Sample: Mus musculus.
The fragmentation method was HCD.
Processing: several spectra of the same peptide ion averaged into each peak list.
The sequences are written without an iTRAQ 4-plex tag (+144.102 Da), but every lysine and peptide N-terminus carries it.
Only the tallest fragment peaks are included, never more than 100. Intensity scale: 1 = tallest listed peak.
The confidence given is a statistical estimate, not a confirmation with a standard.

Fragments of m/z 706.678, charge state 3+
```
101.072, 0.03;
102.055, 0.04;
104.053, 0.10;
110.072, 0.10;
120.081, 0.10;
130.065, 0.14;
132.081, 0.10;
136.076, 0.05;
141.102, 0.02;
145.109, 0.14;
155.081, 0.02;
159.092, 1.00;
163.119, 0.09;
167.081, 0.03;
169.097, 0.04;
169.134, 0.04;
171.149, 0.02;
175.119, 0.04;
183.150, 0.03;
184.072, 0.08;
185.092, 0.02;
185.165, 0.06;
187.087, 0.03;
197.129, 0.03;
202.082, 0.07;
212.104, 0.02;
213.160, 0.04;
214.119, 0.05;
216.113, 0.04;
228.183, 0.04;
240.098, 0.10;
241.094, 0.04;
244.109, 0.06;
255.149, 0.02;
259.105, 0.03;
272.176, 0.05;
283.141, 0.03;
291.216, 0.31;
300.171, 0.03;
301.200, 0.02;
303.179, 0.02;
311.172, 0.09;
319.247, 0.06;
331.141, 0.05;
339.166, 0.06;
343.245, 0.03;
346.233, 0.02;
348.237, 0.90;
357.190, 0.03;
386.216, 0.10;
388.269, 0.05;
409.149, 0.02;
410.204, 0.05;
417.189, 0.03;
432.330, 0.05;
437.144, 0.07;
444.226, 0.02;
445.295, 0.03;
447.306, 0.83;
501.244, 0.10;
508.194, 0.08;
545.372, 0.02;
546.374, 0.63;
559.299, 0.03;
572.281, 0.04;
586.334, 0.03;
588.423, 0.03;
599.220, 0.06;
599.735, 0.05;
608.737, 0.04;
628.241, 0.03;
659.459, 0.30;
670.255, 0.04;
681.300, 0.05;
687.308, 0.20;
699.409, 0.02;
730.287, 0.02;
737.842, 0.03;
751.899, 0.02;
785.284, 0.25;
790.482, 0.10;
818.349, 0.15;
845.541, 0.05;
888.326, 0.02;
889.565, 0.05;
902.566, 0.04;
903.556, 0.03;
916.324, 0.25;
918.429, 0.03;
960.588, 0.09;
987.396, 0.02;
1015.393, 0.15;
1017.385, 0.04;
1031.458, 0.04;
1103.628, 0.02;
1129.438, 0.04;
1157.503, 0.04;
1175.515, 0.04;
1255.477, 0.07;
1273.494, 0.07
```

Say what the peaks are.
y1 = 291.216, y2 = 348.237, y3 = 447.306, y4 = 546.374, y5 = 659.459, y6 = 845.541, y7 = 902.566, y9 = 1103.628, b2 = 303.179, b4 = 599.220, b5 = 670.255, b6 = 785.284, b7 = 916.324, b8 = 1015.393, b9 = 1129.438, b11 = 1273.494, y13-NH3^2 = 751.899, b3-H3PO4 = 386.216, b4-H3PO4 = 501.244, b5-H3PO4 = 572.281, b6-H3PO4 = 687.308, b7-H3PO4 = 818.349, b9-H3PO4 = 1031.458, b11-H3PO4 = 1175.515, b11-H2O = 1255.477, a7 = 888.326, a8 = 987.396, int. NS-H2O = 184.072, int. LV-CO = 185.165, int. NS = 202.082, int. LV = 213.160, int. VN = 214.119, int. GW-CO = 216.113, int. NSG-H2O = 241.094, int. GW = 244.109, int. NSG = 259.105, int. WL-CO = 272.176, int. WL = 300.171, int. SGW = 331.141, int. GWL = 357.190, int. SGWL = 444.226, imm(M) = 104.053, imm(W) = 159.092, whole tag = 145.109, y7 M+1 = 903.556

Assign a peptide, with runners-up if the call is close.
SAT[+79.9663]DADMVNSGWLVVGK (prob. 0.90); or S[+79.9663]ATDADMVNSGWLVVGK (prob. 0.10)

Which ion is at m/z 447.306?
That peak, m/z 447.306, is y3: the last 3 residues (VGK), charge 1+.

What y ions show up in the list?
y1, y2, y3, y4, y5, y6, y7 and y9.

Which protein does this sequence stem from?
Golgi-specific brefeldin A-resistance guanine nucleotide exchange factor 1 (Gbf1, Q6DFZ1), residues 1335 to 1351.